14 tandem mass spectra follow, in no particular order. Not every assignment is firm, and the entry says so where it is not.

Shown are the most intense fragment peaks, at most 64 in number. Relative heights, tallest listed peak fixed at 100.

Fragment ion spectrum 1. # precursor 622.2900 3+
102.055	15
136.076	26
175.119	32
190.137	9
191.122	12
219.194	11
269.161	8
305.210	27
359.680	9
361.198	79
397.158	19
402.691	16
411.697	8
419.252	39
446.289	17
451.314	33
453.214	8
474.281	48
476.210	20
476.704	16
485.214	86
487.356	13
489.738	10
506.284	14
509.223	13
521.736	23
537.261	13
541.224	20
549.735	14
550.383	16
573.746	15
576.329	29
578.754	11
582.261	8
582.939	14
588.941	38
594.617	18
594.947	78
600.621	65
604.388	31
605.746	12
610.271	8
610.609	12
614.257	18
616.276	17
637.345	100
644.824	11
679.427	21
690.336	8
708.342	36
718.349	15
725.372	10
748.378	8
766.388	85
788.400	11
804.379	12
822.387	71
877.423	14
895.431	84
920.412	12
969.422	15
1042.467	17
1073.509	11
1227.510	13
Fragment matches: [(637.345, "y4"), (766.388, "y5"), (895.431, "y6"), (361.198, "y2"), (822.387, "b5"), (600.621, "precursor-CH4SO+++"), (474.281, "y3"), (419.252, "b1"), (708.342, "b4"), (175.119, "y1"), (305.210, "whole tag"), (136.076, "immonium Y"), (521.736, "y7++"), (1042.467, "y7"), (616.276, "precursor-NH3+++"), (102.055, "immonium E"), (969.422, "b6"), (506.284, "b2"), (877.423, "y6-H2O"), (1227.510, "b8"), (804.379, "b5-H2O"), (578.754, "y8++"), (489.738, "y7-CH4SO++"), (690.336, "b4-H2O"), (748.378, "y5-H2O")]
ID: [iTRAQ8plex]-NSDSNM[Oxidation]Q[Deamidated]EYIWR selected as M+1
Estimated confidence: highly likely, 90%
Other candidates: none in contention
PTMs: an iTRAQ 8-plex tag on the N-terminus, oxidation on M6 and deamidation on Q7
Elemental formula: C72[13C]7H118N21[15N]O28S
Calculated monoisotopic mass: 1862.8412 Da
Order taken from the database: D3-S4

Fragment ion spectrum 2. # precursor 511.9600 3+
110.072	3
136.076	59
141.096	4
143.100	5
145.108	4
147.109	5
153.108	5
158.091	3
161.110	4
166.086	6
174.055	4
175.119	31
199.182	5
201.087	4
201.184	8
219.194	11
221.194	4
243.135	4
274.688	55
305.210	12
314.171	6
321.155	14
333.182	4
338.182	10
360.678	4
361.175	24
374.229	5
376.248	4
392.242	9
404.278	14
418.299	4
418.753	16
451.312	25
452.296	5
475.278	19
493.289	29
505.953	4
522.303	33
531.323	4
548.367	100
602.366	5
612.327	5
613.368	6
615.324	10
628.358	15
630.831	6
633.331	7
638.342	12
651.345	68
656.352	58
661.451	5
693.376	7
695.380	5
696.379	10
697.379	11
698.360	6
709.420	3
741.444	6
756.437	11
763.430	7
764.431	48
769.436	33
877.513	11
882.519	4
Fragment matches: [(651.345, "y5"), (136.076, "immonium Y"), (656.352, "b3"), (764.431, "y6"), (769.436, "b4"), (522.303, "y4"), (175.119, "y1"), (493.289, "b2"), (475.278, "b2-H2O"), (628.358, "a3"), (321.155, "y2-NH3"), (638.342, "b3-H2O"), (305.210, "whole tag"), (877.513, "y7"), (338.182, "y2"), (392.242, "b1"), (633.331, "y5-H2O"), (314.171, "internal IEA"), (741.444, "a4"), (243.135, "internal IE"), (882.519, "b5"), (201.087, "internal EA"), (505.953, "precursor-NH3+++"), (158.091, "y1-NH3")]
ID: [iTRAQ8plex]-STYLIEALYR selected as M+1
Estimated confidence: almost certain, 99%
Other candidates: none in contention
PTMs: an iTRAQ 8-plex tag on the N-terminus
Elemental formula: C64[13C]7H113N16[15N]O20
Calculated monoisotopic mass: 1531.8553 Da
Order taken from the database: A7-L8

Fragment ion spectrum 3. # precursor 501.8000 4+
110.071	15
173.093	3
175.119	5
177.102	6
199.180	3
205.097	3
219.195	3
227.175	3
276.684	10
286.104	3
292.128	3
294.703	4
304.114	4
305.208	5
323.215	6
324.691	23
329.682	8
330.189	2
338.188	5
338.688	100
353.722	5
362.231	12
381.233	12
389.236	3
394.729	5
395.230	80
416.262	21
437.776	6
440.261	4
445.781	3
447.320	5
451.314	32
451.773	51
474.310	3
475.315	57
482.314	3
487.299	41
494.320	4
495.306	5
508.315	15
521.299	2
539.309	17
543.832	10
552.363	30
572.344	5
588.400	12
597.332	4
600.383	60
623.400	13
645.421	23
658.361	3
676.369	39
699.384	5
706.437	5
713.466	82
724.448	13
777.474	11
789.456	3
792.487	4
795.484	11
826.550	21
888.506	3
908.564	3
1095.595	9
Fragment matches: [(475.315, "b2"), (451.314, "y1"), (552.363, "y2"), (645.421, "b4"), (623.400, "y3"), (724.448, "y4"), (362.231, "b1"), (588.400, "b3"), (795.484, "y5"), (777.474, "y5-H2O"), (276.684, "y2++"), (1095.595, "b8"), (447.320, "a2"), (706.437, "y4-H2O"), (699.384, "y11-H2O++"), (353.722, "y4-H2O++"), (304.114, "internal SSE"), (792.487, "b5"), (597.332, "y9-H2O++"), (908.564, "y6"), (286.104, "internal SSE-H2O"), (389.236, "y5-H2O++"), (445.781, "y6-H2O++"), (292.128, "internal GFS")]
ID: [iTRAQ8plex]-GLLGFSSEIATATK[iTRAQ8plex] selected as M+1
Estimated confidence: almost certain, 99%
Other candidates: none in contention
PTMs: an iTRAQ 8-plex tag on the N-terminus and an iTRAQ 8-plex tag on K14
Elemental formula: C76[13C]14H151N21[15N]2O27
Calculated monoisotopic mass: 2002.1560 Da
Order taken from the database: S6-E8

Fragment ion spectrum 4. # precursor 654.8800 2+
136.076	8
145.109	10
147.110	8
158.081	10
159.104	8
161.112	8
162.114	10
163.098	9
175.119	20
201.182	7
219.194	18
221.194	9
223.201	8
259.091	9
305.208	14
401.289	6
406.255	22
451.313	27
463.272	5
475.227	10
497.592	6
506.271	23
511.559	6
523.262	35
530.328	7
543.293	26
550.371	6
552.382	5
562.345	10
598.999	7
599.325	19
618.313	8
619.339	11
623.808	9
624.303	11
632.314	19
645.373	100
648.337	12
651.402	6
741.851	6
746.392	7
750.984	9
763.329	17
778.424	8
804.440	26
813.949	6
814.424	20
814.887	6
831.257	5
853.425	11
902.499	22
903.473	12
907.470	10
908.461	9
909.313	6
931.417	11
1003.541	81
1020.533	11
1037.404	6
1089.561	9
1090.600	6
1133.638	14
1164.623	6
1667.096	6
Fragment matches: [(645.373, "precursor-H2O++"), (902.499, "y8"), (406.255, "b1"), (175.119, "y1"), (1133.638, "b8"), (1020.533, "b7"), (907.470, "b6"), (562.345, "b3"), (778.424, "b5"), (530.328, "y4"), (746.392, "y6"), (401.289, "y3")]
ID: [iTRAQ8plex]-TGVSEEIIR selected as M+1
Estimated confidence: almost certain, 98%
Other candidates: none in contention
PTMs: an iTRAQ 8-plex tag on the N-terminus
Elemental formula: C49[13C]7H98N15[15N]O19
Calculated monoisotopic mass: 1306.7399 Da
Order taken from the database: G2-V3, S4-E5

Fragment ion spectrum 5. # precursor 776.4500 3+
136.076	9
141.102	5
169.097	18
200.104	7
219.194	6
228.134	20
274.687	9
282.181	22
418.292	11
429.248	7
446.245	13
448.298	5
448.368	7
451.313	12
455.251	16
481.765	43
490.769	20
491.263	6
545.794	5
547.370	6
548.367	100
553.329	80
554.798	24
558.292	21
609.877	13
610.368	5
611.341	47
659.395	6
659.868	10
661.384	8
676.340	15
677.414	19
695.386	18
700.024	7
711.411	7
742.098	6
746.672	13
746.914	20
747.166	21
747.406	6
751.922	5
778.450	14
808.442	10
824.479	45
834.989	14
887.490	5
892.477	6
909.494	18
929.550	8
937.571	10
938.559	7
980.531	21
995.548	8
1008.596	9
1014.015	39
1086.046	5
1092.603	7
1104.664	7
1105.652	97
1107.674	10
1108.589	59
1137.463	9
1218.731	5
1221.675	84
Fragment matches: [(548.367, "y2"), (1105.652, "y7"), (1221.675, "b9"), (553.329, "y7++"), (1108.589, "b8"), (824.479, "y4"), (282.181, "internal LPA"), (980.531, "b7"), (558.292, "internal PALFE"), (677.414, "y3"), (909.494, "b6"), (169.097, "internal PA"), (609.877, "y8++"), (451.313, "y1"), (418.292, "b1"), (937.571, "y5"), (808.442, "b5"), (274.687, "y2++"), (1008.596, "y6"), (661.384, "b4"), (200.104, "internal AQ"), (429.248, "internal PALF"), (659.395, "y3-H2O"), (141.102, "internal PA-CO"), (1218.731, "y8")]
ID: [iTRAQ8plex]-LGADFTAQLPALFEPK[iTRAQ8plex] selected as M+1
Estimated confidence: almost certain, 99%
Other candidates: none in contention
PTMs: an iTRAQ 8-plex tag on the N-terminus and an iTRAQ 8-plex tag on K16
Elemental formula: C95[13C]14H172N24[15N]2O29
Calculated monoisotopic mass: 2325.3194 Da
Order taken from the database: G2-D4

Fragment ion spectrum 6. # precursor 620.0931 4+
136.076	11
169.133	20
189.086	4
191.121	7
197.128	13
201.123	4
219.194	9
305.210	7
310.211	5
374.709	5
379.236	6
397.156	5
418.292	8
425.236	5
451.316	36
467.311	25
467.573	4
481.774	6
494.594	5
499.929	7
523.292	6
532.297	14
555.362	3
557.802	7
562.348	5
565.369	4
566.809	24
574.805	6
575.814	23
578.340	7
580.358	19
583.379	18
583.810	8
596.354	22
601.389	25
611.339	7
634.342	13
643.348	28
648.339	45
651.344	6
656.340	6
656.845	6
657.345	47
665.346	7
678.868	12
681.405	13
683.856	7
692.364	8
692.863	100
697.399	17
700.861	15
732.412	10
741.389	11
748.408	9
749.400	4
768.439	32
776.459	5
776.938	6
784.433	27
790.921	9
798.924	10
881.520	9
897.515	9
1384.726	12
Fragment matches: [(451.316, "y1"), (768.439, "y4"), (580.358, "y2"), (700.861, "b9++"), (681.405, "y3"), (136.076, "immonium Y"), (798.924, "b11++"), (881.520, "y5"), (583.810, "b7++"), (418.292, "b1"), (665.346, "b8++"), (305.210, "whole tag"), (656.845, "b8-H2O++ isotope"), (656.340, "b8-H2O++"), (574.805, "b7-H2O++"), (562.348, "y2-H2O"), (310.211, "internal PVI")]
ID: [iTRAQ8plex]-IHFM[Dioxidation]LTSYAPVISTEK[iTRAQ8plex]
Estimated confidence: highly likely, 85%
Other candidates: none in contention
PTMs: an iTRAQ 8-plex tag on the N-terminus, dioxidation on M4 and an iTRAQ 8-plex tag on K16
Elemental formula: C99[13C]14H181N25[15N]2O32S
Calculated monoisotopic mass: 2476.3497 Da
Order taken from the database: H2-S7, P10-V11

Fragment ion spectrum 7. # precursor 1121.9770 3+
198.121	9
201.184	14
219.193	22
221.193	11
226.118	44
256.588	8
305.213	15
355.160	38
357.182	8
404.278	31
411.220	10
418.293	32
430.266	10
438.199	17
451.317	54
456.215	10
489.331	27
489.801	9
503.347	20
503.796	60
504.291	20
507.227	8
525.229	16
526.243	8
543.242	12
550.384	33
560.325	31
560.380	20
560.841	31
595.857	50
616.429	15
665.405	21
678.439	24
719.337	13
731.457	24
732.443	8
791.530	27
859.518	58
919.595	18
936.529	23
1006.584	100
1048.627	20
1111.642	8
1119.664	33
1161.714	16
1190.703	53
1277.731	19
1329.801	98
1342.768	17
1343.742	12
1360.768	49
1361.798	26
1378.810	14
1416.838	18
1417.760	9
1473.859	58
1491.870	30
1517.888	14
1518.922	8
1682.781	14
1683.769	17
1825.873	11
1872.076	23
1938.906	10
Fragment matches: [(1006.584, "b6"), (1329.801, "y9"), (1473.859, "b11-H2O"), (859.518, "b5"), (451.317, "y1"), (1190.703, "b8"), (1360.768, "b10-H2O"), (226.118, "internal PQ"), (355.160, "internal PQE"), (550.384, "y2"), (1119.664, "b7"), (404.278, "b1"), (1491.870, "b11"), (791.530, "y4"), (731.457, "b4"), (678.439, "y3"), (936.529, "y14++"), (665.405, "y9++"), (503.347, "b2"), (1048.627, "y6"), (1277.731, "b9"), (1416.838, "y10"), (919.595, "y5"), (1161.714, "y7"), (305.213, "whole tag"), (616.429, "b3"), (1517.888, "y11"), (543.242, "internal PQETS"), (411.220, "internal PALE"), (198.121, "internal PQ-CO")]
ID: [iTRAQ8plex]-VVLDQFLASTLPQETSPALEQLQVK[iTRAQ8plex] selected as M+1
Estimated confidence: almost certain, 99%
Other candidates: none in contention
PTMs: an iTRAQ 8-plex tag on the N-terminus and an iTRAQ 8-plex tag on K25
Elemental formula: C138[13C]14H252N36[15N]2O46
Calculated monoisotopic mass: 3361.8958 Da
Order taken from the database: T10-L11, P12-E14, P17-A18

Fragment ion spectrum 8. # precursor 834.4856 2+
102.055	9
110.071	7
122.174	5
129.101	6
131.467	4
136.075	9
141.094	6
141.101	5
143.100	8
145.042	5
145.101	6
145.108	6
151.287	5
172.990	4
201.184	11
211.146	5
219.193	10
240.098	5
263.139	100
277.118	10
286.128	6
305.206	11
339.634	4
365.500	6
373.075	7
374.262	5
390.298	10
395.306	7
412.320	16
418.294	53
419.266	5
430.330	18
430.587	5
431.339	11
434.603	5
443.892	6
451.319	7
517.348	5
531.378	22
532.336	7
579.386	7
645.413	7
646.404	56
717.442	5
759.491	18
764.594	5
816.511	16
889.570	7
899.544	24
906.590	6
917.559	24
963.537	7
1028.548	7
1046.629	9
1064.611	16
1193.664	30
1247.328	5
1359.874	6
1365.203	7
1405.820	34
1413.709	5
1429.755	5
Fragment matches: [(263.139, "y2"), (646.404, "b3"), (418.294, "b1"), (1405.820, "b10"), (1193.664, "b8"), (917.559, "b6"), (899.544, "b6-H2O"), (531.378, "b2"), (759.491, "b4"), (816.511, "b5"), (1064.611, "b7"), (277.118, "internal FE"), (390.298, "a1"), (1046.629, "b7-H2O"), (102.055, "immonium E")]
ID: [iTRAQ8plex]-LIDLGTFEVIPF
Estimated confidence: almost certain, 99%
Other candidates: none in contention
PTMs: an iTRAQ 8-plex tag on the N-terminus
Elemental formula: C74[13C]7H126N15[15N]O21
Calculated monoisotopic mass: 1666.9489 Da
Order taken from the database: V9-I10, P11-F12

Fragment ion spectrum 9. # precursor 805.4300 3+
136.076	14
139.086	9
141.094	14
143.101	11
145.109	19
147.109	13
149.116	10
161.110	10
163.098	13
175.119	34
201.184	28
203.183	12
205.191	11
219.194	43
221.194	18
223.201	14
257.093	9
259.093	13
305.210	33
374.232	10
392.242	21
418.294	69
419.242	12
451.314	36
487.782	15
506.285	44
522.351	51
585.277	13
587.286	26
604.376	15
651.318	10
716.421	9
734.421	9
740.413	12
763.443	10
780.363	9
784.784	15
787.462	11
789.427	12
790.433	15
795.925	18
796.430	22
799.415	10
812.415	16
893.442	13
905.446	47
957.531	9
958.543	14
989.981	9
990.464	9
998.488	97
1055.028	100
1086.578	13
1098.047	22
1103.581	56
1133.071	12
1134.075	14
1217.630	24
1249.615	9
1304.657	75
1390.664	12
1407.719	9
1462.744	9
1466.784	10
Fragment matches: [(998.488, "y17++"), (418.294, "b1"), (1103.581, "y9"), (905.446, "y16++"), (175.119, "y1"), (305.210, "whole tag"), (812.415, "y14++"), (487.782, "y8++"), (604.376, "b2"), (790.433, "b4"), (136.076, "immonium Y"), (1086.578, "y9-NH3"), (419.242, "y3"), (799.415, "precursor-NH3+++"), (1249.615, "y10-NH3"), (989.981, "y17-NH3++"), (1407.719, "y12-NH3"), (957.531, "y8-NH3")]
ID: [iTRAQ8plex]-LWGEQAGTYEATQVRPFR selected as M+1
Estimated confidence: more likely than not, 80%
Other candidates: none in contention

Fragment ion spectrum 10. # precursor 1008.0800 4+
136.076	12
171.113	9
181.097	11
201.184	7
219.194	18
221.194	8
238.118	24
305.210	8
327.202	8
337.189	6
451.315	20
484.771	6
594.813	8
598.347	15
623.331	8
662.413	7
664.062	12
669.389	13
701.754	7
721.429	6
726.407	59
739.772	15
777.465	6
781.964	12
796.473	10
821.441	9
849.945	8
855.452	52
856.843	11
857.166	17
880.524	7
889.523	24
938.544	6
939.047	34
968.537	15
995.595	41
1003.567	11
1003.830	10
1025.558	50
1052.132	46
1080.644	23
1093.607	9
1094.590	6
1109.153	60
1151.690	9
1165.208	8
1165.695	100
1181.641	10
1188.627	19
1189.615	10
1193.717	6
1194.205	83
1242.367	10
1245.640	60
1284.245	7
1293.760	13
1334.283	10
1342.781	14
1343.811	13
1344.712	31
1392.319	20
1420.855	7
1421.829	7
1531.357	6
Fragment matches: [(1165.695, "b18++"), (1194.205, "b19++"), (1245.640, "y9"), (1109.153, "b17++"), (726.407, "y4"), (855.452, "y5"), (1025.558, "y7"), (1052.132, "b15++"), (995.595, "b14++"), (939.047, "b13++"), (1344.712, "y10"), (889.523, "b12++"), (1080.644, "b16++"), (451.315, "y1"), (1392.319, "b23++"), (1188.627, "y8"), (598.347, "y2"), (968.537, "y6"), (1342.781, "b22++"), (669.389, "y3"), (781.964, "b9++"), (136.076, "immonium Y"), (1003.567, "precursor-NH3++++"), (1334.283, "b22-NH3++"), (1181.641, "y9-CH4SO"), (171.113, "internal LG"), (821.441, "y13++"), (327.202, "internal NIV"), (594.813, "y8++"), (305.210, "whole tag"), (849.945, "y14++"), (623.331, "y9++"), (1284.245, "b21-H2O++"), (662.413, "y4-CH4SO"), (484.771, "y6++")]
ID: [iTRAQ8plex]-AAINIVK[iTRAQ8plex]EDGTGVLLGGLGPTVVGYGIEGAM[Oxidation]K[iTRAQ8plex] selected as M+1
Estimated confidence: almost certain, 99%
Other candidates: none in contention
PTMs: an iTRAQ 8-plex tag on the N-terminus, an iTRAQ 8-plex tag on K7, oxidation on M31 and an iTRAQ 8-plex tag on K32
Elemental formula: C159[13C]21H303N44[15N]3O53S
Calculated monoisotopic mass: 4027.2796 Da
Order taken from the database: A1-D9, G10-G12, P20-V22

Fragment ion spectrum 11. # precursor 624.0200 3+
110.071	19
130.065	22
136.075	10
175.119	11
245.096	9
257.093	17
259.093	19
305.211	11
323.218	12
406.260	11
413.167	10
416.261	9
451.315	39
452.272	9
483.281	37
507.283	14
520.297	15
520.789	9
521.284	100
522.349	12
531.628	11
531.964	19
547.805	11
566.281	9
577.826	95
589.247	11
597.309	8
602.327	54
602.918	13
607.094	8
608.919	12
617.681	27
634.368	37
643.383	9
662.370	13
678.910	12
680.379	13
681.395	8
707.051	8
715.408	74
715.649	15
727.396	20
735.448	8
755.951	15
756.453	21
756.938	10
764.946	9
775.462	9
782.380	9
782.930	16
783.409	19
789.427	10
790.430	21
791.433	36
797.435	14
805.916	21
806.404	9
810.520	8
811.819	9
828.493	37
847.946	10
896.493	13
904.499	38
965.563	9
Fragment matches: [(521.284, "b7++"), (577.826, "b8++"), (715.408, "y6"), (602.327, "y5"), (904.499, "b6"), (828.493, "y7"), (483.281, "y8++"), (634.368, "b9++"), (617.681, "precursor-H2O+++"), (727.396, "b11++"), (110.071, "immonium H"), (662.370, "b4"), (305.211, "whole tag"), (547.805, "y9++"), (175.119, "y1"), (406.260, "b1"), (416.261, "y3"), (775.462, "b5")]
ID: [iTRAQ8plex]-TQAGLEHLLGELQR selected as M+1
Estimated confidence: almost certain, 99%
Other candidates: none in contention
PTMs: an iTRAQ 8-plex tag on the N-terminus
Elemental formula: C74[13C]7H137N24[15N]O25
Calculated monoisotopic mass: 1868.0423 Da
Order taken from the database: Q2-G4, G10-E11, L12-Q13

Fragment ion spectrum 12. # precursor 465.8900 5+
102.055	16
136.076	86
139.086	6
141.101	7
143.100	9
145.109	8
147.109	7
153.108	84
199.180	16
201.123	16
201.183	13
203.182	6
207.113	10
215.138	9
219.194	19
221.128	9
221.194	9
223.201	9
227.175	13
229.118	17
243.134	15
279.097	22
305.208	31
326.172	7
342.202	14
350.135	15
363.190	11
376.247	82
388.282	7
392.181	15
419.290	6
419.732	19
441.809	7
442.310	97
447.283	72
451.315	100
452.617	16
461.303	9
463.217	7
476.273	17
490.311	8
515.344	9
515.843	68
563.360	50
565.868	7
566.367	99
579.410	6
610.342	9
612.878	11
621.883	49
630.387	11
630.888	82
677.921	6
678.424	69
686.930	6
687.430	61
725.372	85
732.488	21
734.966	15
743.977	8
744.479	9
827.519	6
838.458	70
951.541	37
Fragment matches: [(451.315, "y1"), (566.367, "y4++"), (442.310, "y2++"), (136.076, "immonium Y"), (725.372, "b4"), (376.247, "b1"), (630.888, "y5++"), (447.283, "b2"), (838.458, "b5"), (678.424, "y6-H2O++"), (515.843, "y3++"), (687.430, "y6++"), (621.883, "y5-H2O++"), (951.541, "b6"), (305.208, "whole tag"), (279.097, "internal YD"), (229.118, "internal DL"), (201.123, "internal DL-CO"), (199.180, "internal LI-CO"), (102.055, "immonium E"), (350.135, "internal AYD"), (392.181, "internal YDL"), (243.134, "internal LE"), (734.966, "y7-H2O++"), (342.202, "internal DLI"), (227.175, "internal LI"), (610.342, "b3"), (215.138, "internal LE-CO"), (744.479, "y7++ isotope"), (743.977, "y7++"), (463.217, "internal AYDL"), (419.290, "a2")]
ID: [iTRAQ8plex]-AAYDLILETFK[iTRAQ8plex]K[iTRAQ8plex] selected as M+1
Estimated confidence: almost certain, 99%
Other candidates: none in contention
PTMs: an iTRAQ 8-plex tag on the N-terminus, an iTRAQ 8-plex tag on K11 and an iTRAQ 8-plex tag on K12
Elemental formula: C88[13C]21H178N23[15N]3O28
Calculated monoisotopic mass: 2323.3919 Da
Order taken from the database: none

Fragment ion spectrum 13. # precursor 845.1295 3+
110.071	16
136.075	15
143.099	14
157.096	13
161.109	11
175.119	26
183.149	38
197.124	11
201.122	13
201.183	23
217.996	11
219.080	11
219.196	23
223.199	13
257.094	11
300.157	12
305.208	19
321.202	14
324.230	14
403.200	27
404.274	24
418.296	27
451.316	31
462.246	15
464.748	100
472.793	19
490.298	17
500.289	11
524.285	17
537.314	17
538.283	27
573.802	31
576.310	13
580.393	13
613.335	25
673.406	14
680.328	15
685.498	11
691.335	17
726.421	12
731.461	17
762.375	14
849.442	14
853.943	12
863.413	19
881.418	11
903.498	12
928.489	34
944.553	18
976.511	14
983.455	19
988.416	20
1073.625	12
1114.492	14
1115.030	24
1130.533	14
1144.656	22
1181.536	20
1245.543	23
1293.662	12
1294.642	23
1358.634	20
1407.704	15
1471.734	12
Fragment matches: [(418.296, "b1"), (175.119, "y1"), (1144.656, "b8"), (863.413, "y8"), (944.553, "b6"), (691.335, "y6"), (976.511, "y9"), (762.375, "y7"), (576.310, "y5"), (1073.625, "b7")]
ID: [iTRAQ8plex]-LDALQVEALADLLTADTATQR selected as M+1
Estimated confidence: almost certain, 99%
Other candidates: none in contention
PTMs: an iTRAQ 8-plex tag on the N-terminus
Elemental formula: C102[13C]7H186N29[15N]O38
Calculated monoisotopic mass: 2531.3750 Da
Order taken from the database: D2-V6, L9-L12, T17-Q20

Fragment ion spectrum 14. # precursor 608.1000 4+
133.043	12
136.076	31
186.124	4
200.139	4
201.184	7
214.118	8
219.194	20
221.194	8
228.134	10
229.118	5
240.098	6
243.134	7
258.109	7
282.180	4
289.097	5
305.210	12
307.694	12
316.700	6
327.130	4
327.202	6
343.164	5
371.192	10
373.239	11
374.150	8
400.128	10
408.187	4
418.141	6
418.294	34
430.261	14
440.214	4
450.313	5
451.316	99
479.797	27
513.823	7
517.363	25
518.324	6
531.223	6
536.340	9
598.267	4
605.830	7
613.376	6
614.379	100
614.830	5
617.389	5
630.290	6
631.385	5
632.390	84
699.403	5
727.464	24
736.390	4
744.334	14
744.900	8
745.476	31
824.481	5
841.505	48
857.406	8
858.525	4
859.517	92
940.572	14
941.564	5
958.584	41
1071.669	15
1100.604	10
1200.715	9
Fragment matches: [(614.379, "y2"), (451.316, "y1"), (859.517, "b5"), (632.390, "b3"), (841.505, "y4"), (958.584, "b6"), (418.294, "b1"), (136.076, "immonium Y"), (745.476, "b4"), (517.363, "b2"), (727.464, "y3"), (1071.669, "b7"), (940.572, "y5"), (307.694, "y2++"), (133.043, "immonium C(cam)"), (305.210, "whole tag"), (371.192, "internal IEQ"), (1100.604, "y6"), (400.128, "internal EQC[Carbamidomethyl]-H2O"), (228.134, "internal LN"), (1200.715, "b8"), (214.118, "internal NV"), (374.150, "internal C[Carbamidomethyl]VN"), (258.109, "internal EQ"), (243.134, "internal IE"), (327.202, "internal LNV"), (418.141, "internal EQC[Carbamidomethyl]"), (240.098, "internal EQ-H2O"), (531.223, "internal IEQC[Carbamidomethyl]"), (614.830, "y7++"), (941.564, "b6-NH3"), (229.118, "internal DL"), (824.481, "y4-NH3"), (289.097, "internal QC[Carbamidomethyl]"), (186.124, "internal NV-CO"), (200.139, "internal LN-CO")]
ID: [iTRAQ8plex]-LVDLNVIEQC[Carbamidomethyl]VNLYK[iTRAQ8plex] selected as M+1
Estimated confidence: almost certain, 99%
Other candidates: none in contention
PTMs: an iTRAQ 8-plex tag on the N-terminus, carbamidomethylation on C10 and an iTRAQ 8-plex tag on K15
Elemental formula: C95[13C]14H182N26[15N]2O31S
Calculated monoisotopic mass: 2427.3657 Da
Order taken from the database: none

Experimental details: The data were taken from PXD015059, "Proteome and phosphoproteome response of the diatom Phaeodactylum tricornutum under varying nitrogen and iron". Biological source: Phaeodactylum tricornutum. Proteins were subjected to digestion with trypsin. Measurements were performed with LTQ Orbitrap Velos as the instrument.